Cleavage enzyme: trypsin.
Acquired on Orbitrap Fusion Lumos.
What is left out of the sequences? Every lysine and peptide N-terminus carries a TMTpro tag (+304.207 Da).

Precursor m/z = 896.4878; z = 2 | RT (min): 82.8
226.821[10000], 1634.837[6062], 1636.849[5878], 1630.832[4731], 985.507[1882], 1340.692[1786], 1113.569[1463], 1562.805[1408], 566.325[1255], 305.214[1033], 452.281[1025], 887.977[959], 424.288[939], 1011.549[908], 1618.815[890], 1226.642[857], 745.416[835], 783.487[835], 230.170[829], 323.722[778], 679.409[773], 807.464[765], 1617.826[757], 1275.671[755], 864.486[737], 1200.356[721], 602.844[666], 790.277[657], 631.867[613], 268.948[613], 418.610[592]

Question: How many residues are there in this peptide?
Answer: The peptide is 12 residues long.

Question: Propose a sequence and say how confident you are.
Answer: FNIQGFYTQTLR
P(correct): 0.99

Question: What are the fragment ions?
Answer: y8 at 985.507, y11 at 1340.692, y9 at 1113.569, b2 at 566.325, intact tag at 305.214, b1 at 452.281, prec-NH3²⁺ at 887.977, a1 at 424.288, b6 at 1011.549, y10 at 1226.642, b3 at 679.409, b4 at 807.464, b8 at 1275.671, b5 at 864.486

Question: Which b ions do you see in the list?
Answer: b1, b2, b3, b4, b5, b6 and b8.

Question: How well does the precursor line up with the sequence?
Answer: The mass error is -1.7 ppm, as the calculated m/z is 896.4893.

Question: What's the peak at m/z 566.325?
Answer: Identity of m/z 566.325: b2 - the first 2 residues (FN), charge 1+.